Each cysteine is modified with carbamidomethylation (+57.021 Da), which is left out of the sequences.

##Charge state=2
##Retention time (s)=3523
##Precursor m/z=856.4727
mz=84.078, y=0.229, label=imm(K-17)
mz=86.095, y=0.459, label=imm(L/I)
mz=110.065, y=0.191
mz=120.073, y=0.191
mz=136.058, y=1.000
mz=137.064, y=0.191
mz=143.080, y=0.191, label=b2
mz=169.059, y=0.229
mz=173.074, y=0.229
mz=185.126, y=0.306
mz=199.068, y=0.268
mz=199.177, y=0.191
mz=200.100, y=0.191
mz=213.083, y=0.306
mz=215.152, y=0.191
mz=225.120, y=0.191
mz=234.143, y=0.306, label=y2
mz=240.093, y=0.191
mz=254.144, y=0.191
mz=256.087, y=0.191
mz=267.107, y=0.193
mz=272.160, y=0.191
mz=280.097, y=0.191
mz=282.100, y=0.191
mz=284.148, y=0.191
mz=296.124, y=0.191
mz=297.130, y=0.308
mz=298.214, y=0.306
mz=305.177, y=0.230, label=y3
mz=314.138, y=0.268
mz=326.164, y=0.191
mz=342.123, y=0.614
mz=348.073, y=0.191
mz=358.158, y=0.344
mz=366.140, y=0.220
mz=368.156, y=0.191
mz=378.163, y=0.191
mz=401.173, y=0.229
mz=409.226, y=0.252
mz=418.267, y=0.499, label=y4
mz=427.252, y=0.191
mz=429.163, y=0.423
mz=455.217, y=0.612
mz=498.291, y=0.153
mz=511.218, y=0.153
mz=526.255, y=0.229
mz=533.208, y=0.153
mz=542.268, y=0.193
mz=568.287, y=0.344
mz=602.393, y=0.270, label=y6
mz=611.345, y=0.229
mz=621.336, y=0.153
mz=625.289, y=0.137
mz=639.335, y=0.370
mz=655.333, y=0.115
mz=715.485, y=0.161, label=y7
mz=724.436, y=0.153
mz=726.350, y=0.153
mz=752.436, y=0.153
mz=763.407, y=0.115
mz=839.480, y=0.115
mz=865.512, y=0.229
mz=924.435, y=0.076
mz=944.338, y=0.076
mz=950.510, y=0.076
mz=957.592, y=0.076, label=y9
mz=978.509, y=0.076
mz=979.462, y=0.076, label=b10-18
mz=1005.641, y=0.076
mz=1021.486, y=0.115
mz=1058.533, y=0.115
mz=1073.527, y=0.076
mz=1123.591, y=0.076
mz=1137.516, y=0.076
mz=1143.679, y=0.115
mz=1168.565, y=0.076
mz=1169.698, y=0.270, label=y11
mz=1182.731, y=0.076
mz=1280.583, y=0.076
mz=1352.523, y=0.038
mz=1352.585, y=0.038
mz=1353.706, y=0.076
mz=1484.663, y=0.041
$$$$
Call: AAQGQSPDELLAILASK
Match probability: 90%
Chemical formula: C74H126N20O26 | Precursor error: +9.1 ppm | Share of listed intensity explained: 16% | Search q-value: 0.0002 | Neutral mass: 1710.931 Da | Stretches of unproven order: Q3-S6, P7-D8, E9-L10, A12-I13, S16-K17

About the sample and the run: The proteins were cleaved with trypsin.